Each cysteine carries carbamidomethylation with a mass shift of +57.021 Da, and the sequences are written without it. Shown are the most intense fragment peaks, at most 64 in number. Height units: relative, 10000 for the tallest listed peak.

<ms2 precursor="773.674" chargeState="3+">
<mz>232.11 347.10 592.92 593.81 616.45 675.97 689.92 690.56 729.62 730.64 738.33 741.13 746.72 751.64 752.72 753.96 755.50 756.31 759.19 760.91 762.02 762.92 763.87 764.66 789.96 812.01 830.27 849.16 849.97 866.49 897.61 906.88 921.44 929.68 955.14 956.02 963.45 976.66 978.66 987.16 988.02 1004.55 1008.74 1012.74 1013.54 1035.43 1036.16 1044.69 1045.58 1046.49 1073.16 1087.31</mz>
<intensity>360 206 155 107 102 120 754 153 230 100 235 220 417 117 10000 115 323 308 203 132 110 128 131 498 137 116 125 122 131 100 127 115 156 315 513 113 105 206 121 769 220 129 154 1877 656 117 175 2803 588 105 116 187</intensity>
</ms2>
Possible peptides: {"FRECGNVVYTNVM[Oxidation]RDDDGR": "90%"}
Molecular formula: C94H147N31O34S2; Theoretical neutral mass: 2318.0168 Da; Intensity explained: 17%; Bond coverage: 3 of 18; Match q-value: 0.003; Precursor neutral mass: 2318.000 Da; Order taken from the database: F1-D15, G18-R19
Peak assignments: y2 (232.11), y3 (347.10), b15 2+ (929.68), b16 2+ (987.16), b17 2+ (1044.69)

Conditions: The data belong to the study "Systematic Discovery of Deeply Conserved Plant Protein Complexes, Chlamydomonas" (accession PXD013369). Sample origin: Chlamydomonas reinhardtii. Proteolytic enzyme: trypsin. Fragment m/z values are accurate only to about 0.5.